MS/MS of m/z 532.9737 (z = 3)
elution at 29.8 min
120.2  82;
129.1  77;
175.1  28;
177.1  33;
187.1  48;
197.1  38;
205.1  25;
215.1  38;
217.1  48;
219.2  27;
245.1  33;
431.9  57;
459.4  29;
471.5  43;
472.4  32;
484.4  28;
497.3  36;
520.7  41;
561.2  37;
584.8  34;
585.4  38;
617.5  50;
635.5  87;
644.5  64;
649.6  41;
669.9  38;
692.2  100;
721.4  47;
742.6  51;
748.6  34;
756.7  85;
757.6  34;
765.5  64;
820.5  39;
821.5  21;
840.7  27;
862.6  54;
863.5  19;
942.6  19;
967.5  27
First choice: TIITSPESLNLPRR
Chance of being right: 0.99
Modifications: none; Error: -0.1 ppm; Share of listed intensity explained: 24%; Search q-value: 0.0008; From protein: Rho guanine nucleotide exchange factor 4 (ARHGEF4, Q9NR80); Residues: 105-118; Protein's organism: Homo sapiens; Order not shown by the fragments: S5-L9, N10-R13
Ion assignments:
175.1  y1+
584.8  y10++
635.5  y11++
692.2  y12++
748.6  y13++
215.1  b2+
942.6  b9+
967.5  y8-NH3+
187.1  a2+

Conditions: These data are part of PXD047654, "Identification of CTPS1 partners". The biological material was derived from Homo sapiens. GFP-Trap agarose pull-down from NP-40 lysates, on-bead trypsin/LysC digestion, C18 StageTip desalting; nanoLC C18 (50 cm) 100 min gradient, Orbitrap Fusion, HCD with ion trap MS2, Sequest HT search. Conditions of this sample: strain: HEK293T; material: cells; extract: GFP-Trap immunoprecipitate, on-bead tryptic digest. Proteolysis: trypsin. Acquisition details: instrument Orbitrap Fusion, fragmentation HCD. Low-resolution MS/MS; allow 0.5 m/z on fragment masses.